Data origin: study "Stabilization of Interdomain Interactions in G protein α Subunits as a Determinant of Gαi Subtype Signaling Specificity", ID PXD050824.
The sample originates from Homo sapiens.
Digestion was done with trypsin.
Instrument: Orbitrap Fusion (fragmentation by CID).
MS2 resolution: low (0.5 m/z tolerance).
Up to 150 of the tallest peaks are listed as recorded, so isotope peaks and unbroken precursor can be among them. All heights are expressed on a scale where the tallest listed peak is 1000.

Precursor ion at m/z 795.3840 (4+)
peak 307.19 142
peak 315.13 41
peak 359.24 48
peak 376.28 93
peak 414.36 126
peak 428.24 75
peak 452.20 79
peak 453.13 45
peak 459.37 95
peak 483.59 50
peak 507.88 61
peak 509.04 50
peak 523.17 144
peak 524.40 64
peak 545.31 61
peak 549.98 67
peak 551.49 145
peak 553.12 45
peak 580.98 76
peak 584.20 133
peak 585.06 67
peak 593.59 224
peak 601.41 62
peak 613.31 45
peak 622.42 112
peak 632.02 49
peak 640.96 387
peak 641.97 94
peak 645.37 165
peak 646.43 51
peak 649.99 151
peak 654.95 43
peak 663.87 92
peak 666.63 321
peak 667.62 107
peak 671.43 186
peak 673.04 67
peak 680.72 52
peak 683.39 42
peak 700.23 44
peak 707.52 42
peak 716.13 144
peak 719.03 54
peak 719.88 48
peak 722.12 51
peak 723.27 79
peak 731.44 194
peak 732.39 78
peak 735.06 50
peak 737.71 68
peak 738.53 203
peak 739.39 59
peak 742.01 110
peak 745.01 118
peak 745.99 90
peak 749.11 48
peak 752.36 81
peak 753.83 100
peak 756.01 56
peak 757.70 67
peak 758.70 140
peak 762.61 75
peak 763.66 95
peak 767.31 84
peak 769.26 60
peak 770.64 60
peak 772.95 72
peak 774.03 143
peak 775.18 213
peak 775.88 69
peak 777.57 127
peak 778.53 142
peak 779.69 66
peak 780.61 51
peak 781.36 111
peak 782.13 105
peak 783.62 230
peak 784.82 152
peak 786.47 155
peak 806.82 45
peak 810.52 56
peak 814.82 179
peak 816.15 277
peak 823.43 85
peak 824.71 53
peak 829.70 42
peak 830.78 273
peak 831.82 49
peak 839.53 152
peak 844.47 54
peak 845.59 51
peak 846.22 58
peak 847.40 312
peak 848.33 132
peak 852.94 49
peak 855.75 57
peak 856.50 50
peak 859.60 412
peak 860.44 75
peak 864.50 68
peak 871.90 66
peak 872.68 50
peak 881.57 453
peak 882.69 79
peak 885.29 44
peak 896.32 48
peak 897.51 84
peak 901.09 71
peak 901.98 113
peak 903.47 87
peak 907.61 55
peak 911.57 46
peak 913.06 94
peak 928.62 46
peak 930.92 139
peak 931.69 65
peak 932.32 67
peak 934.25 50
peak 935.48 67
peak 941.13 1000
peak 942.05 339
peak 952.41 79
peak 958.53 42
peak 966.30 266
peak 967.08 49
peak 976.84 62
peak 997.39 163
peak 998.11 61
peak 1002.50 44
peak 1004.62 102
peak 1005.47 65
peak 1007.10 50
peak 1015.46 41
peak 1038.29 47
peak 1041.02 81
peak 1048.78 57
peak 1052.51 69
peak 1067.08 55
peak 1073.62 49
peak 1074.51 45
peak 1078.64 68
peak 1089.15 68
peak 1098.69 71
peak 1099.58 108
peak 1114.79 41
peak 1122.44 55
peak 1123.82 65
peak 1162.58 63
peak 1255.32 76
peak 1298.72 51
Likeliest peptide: [TMT6plex]-IAPC[Carbamidomethyl]PSQDSLYSDPLDSTSAQAGEGVQR (probable, 90%)
Cleavages seen: 12 of 27
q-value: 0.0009
Protein's organism: Homo sapiens
Order not shown by the fragments: I1-A2, P3-C4, P5-D8, P14-T18, S19-A20, Q21-A22, G23-E24, G25-R28
Labelled peaks:
m/z 414.36: b2
m/z 459.37: y4
m/z 645.37: y6
m/z 646.43: y6 13C
m/z 671.43: b4
m/z 758.70: y15++
m/z 816.15: y16++
m/z 844.47: y8
m/z 859.60: y17++
m/z 897.51: y9-H2O
m/z 941.13: y18++
m/z 997.39: y19++
m/z 1002.50: y10
m/z 1041.02: y20++
m/z 1298.72: b10